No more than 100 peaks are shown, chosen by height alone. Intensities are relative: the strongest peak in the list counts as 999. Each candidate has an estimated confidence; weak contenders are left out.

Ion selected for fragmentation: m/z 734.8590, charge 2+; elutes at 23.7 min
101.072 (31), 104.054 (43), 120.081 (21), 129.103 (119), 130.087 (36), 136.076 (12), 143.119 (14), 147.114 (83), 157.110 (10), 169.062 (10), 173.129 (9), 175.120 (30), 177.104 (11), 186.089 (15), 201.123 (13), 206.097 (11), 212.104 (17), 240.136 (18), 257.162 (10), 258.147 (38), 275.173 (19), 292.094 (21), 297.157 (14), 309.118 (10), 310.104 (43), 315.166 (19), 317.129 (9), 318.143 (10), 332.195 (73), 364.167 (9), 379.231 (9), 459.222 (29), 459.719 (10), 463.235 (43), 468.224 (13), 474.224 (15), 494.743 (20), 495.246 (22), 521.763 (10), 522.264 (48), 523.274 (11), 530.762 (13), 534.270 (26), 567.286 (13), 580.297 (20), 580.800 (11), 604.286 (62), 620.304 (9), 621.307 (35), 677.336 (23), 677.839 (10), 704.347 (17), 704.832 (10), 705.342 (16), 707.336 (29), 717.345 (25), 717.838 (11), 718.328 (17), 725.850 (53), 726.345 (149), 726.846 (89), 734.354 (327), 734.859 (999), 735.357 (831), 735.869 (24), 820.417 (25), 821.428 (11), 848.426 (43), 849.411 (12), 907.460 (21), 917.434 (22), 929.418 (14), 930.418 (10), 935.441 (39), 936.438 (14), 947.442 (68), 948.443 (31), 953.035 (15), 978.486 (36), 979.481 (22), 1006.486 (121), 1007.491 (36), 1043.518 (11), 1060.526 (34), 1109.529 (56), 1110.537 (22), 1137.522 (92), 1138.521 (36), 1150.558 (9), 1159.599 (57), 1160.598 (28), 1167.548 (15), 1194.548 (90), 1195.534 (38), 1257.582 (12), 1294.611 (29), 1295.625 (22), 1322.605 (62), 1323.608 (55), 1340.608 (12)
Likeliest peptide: RGNFEMLSAMGQK - 99%
Modified residues: none; Calculated mass: 1467.6963 Da; Error: +4.9 ppm; Backbone bonds with an ion: 7 of 12; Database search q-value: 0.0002; Protein: Riboflavin biosynthesis protein (C3Y92_17335, A0A4P6I4J4); Measured neutral mass: 1467.703 Da; Order taken from the database: R1-E5, M6-L7
What each peak is: 734.859 = parent++; 735.357 = parent++ iso1; 726.345 = parent-NH3++; 1006.486 = b9; 129.103 = y1-H2O; 1137.522 = b10; 1194.548 = b11; 726.846 = parent-NH3++ iso1; 147.114 = y1; 332.195 = y3; 1322.605 = b12; 604.286 = b5; 1109.529 = a10; 1323.608 = b12 iso1; 725.850 = parent-H2O++; 104.054 = imm M; 463.235 = y4; 935.441 = b8; 258.147 = y2-NH3; 1007.491 = b9 iso1; 130.087 = y1-NH3; 1138.521 = b10 iso1; 978.486 = a9; 621.307 = y6; 101.072 = imm Q; 459.222 = b8-H2O++; 1294.611 = y12-H2O; 534.270 = y5; 917.434 = b8-H2O; 1110.537 = a10 iso1; 1295.625 = y12-H2O iso1; 979.481 = a9 iso1; 495.246 = b9-H2O++ iso1; 120.081 = imm F; 494.743 = b9-H2O++; 315.166 = y3-NH3; 275.173 = y2; 186.089 = internal-GQ; 936.438 = b8 iso1; 201.123 = internal-LS; 468.224 = b8++; 257.162 = y2-H2O; 173.129 = internal-LS-CO; 317.129 = internal-MGQ

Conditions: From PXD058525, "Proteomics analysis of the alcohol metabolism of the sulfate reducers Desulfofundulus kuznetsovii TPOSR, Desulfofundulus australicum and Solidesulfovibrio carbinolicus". Digest: trypsin. Mass spectrometer Orbitrap Exploris 480, fragmentation HCD.